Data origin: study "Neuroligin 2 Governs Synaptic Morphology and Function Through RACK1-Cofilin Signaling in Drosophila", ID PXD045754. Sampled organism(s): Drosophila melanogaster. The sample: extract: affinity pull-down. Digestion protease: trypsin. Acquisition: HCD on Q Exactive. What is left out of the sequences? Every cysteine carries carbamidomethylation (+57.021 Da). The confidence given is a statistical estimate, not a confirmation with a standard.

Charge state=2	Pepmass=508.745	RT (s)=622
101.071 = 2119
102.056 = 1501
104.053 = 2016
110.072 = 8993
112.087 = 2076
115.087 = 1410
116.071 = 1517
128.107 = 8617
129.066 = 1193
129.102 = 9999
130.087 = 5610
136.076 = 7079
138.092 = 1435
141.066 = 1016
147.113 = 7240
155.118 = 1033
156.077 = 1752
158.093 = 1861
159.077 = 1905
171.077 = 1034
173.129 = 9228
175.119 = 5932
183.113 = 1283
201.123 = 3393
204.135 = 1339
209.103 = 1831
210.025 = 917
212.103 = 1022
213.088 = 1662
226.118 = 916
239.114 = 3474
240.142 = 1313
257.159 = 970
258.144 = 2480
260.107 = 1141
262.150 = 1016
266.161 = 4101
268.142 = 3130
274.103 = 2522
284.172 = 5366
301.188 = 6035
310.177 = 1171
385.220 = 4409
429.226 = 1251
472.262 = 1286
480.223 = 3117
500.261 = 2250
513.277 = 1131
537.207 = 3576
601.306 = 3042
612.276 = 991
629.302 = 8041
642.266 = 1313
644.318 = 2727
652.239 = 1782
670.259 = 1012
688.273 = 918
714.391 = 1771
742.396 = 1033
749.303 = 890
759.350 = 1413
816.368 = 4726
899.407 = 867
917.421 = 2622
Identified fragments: 147.113 y1 +K, 284.172 y2 +H, 385.220 y3 +T, 513.277 y4 +Q, 644.318 y5 +M, 759.350 y6 +D, 816.368 y7 +G, 917.421 y8 +T, 201.123 b2 +VT, 258.144 b3 +G, 129.102 y1-H2O, 130.087 y1-NH3, 266.161 y2-H2O, 899.407 y8-H2O, 183.113 b2-H2O, 173.129 a2, 274.103 internal TGD, 101.071 Imm-Q, 104.053 Imm-M, 110.072 Imm-H
Peptide call: VTGDMQTHK (near certain)
Bond coverage: 8 of 8 | Protein: Adenylyl cyclase-associated protein (capt, Q9VPX6) | Observed mass: 1015.475 Da